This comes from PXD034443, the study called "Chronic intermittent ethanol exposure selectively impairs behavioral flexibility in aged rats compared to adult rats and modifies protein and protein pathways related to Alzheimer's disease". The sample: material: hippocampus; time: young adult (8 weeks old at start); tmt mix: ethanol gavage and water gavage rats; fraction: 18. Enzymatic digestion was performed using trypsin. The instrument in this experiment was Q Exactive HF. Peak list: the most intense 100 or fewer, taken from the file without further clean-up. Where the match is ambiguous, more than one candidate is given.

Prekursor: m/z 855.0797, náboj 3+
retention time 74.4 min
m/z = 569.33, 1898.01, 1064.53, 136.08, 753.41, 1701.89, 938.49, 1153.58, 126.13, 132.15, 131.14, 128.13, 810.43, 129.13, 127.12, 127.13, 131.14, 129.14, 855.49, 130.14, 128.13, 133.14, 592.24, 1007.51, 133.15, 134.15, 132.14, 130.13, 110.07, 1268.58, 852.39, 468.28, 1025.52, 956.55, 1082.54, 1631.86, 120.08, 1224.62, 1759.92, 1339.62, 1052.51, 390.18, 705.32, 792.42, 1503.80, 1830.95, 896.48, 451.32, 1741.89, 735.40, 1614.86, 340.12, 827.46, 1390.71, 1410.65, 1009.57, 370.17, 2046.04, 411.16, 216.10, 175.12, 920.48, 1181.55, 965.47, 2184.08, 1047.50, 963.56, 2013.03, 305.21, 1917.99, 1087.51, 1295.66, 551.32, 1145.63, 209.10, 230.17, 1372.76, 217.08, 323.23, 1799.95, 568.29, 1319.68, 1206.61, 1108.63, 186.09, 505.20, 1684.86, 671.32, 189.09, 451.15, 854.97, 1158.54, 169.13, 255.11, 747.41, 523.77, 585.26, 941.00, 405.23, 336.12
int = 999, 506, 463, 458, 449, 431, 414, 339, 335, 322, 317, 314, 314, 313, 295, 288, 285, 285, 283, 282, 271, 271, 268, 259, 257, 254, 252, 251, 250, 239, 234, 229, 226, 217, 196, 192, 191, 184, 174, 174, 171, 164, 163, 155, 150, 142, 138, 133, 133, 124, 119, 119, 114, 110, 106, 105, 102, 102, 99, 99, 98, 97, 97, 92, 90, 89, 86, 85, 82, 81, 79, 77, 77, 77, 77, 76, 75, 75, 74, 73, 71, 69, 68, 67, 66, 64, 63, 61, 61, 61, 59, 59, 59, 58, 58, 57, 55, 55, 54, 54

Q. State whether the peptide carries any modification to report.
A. Yes. The peptide carries the following: a TMTpro tag on the N-terminus and deamidation on N19.

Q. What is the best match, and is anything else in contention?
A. [+304.2071]-YTPSGQSGAAASESLFISN[+0.9840]HAY
Conf.: 99%
Other candidates: none close

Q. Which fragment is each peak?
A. H immonium = 110.07; F immonium = 120.08; tag reporter = 126.13; tag reporter = 127.12; tag reporter = 127.13; tag reporter = 128.13; tag reporter = 128.13; tag reporter = 129.13; tag reporter = 129.14; tag reporter = 130.13; tag reporter = 130.14; tag reporter = 131.14; tag reporter = 131.14; tag reporter = 132.14; tag reporter = 132.15; tag reporter = 133.14; tag reporter = 133.15; tag reporter = 134.15; Y immonium = 136.08; int GQ = 186.09; int SE-CO = 189.09; int HA = 209.10; int QS = 216.10; int SE = 217.08; cleaved tag = 305.21; int SN[+0.9840]H = 340.12; int PSGQ = 370.17; y3 = 390.18; int SN[+0.9840]HA = 411.16; b1 = 468.28; y4 = 505.20; b2-H2O = 551.32; b2 = 569.33; y5 = 592.24; y6 = 705.32; b4-H2O = 735.40; b4 = 753.41; b5-H2O = 792.42; b5 = 810.43; y7 = 852.39; b6-H2O = 920.48; b6 = 938.49; y8 = 965.47; b7-H2O = 1007.51; b7 = 1025.52; y9 = 1052.51; b8-H2O = 1064.53; b8 = 1082.54; b9 = 1153.58; y10 = 1181.55; b10-H2O = 1206.61; b10 = 1224.62; y11 = 1268.58; b11 = 1295.66; y12 = 1339.62; y13 = 1410.65

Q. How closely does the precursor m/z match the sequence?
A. Calculation gives m/z 855.0806, hence an error of -1.0 ppm.

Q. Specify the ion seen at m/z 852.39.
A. The peak at m/z 852.39 comes from y7, that is, the last 7 residues (FISNHAY), charge 1+.

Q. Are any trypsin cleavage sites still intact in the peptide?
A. Zero missed sites.